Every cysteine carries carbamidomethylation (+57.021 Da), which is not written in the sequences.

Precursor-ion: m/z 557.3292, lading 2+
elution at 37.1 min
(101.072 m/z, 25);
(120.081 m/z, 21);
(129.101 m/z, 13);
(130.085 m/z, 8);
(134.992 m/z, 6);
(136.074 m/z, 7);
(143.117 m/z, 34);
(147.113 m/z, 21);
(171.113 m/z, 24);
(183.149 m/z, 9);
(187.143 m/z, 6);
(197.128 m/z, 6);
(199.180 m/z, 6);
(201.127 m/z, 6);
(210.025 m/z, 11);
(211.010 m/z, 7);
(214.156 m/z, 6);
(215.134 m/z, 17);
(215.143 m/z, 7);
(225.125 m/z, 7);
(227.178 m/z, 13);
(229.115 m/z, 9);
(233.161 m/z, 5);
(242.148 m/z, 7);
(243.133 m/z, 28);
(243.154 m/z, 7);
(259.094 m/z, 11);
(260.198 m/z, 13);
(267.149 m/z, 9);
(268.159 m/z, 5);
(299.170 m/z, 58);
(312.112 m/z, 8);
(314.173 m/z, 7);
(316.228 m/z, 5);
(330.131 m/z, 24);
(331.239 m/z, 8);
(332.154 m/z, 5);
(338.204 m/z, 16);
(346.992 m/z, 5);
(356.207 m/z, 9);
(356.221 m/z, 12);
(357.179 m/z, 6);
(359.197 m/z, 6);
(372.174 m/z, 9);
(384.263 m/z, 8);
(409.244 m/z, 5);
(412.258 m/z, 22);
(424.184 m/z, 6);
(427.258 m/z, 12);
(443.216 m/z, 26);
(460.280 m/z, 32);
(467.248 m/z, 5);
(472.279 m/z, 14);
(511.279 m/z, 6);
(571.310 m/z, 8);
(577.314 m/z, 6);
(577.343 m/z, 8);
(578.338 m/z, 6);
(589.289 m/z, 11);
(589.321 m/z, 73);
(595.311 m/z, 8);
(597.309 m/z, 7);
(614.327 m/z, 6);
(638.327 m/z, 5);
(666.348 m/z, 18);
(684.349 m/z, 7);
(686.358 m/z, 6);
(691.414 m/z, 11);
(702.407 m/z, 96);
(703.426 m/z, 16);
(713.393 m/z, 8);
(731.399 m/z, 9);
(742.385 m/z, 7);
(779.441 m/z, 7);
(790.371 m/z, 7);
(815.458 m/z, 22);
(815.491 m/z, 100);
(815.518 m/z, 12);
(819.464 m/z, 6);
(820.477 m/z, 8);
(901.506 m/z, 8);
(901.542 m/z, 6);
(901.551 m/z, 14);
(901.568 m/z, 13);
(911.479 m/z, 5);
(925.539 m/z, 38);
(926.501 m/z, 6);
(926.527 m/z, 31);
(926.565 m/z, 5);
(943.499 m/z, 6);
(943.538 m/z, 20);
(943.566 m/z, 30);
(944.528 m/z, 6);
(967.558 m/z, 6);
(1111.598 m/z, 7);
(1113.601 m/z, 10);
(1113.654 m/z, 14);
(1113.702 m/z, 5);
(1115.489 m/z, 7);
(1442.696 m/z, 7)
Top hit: GLQLLEEAIK
Confidence: secure
Next best: none
Theoretical neutral mass: 1112.6441 Da
Mass error: -0.2 ppm
Matched intensity: 55%
Protein match: Enolase (ENO1_1, A0A095AJN4)
Protein positions: 223-232
Protein's organism: Schistosoma haematobium
Stretches of unproven order: G1-L2
Annotated peaks:
y1	147.113
y2	260.198
y3	331.239
y4	460.280
y5	589.321
y6	702.407
y7	815.491
y8++	472.279
b2	171.113
b3	299.170
b4	412.258
b9	967.558
y1-NH3	130.085
y5-H2O	571.310
y8-H2O	925.539
y8-NH3	926.527
a2	143.117
a4	384.263
precursor	1113.654
internal-LL-CO	199.180
internal-LE-H2O	225.125
internal-LL	227.178
internal-LE	243.133
internal-EE	259.094
internal-EAI	314.173
internal-EEA	330.131
internal-LLE	356.221
internal-LEEA	443.216
immonium Q	101.072

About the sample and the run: The specimen is from Schistosoma haematobium. First in-depth proteomic characterisation of Schistosoma haematobium extracts that interact with the host: adult excretory/secretory products, adult tegument, egg excretory/secretory products and soluble egg antigens. Adult ES, tegument and egg ES were fractionated by OFFGEL electrophoresis into 24 fractions per replicate, while soluble egg antigen samples were digested in solution; numbers of replicates differ between extracts. The sample: strain: Egyptian strain. Proteolytic enzyme: trypsin. Acquisition instrument: TripleTOF 5600.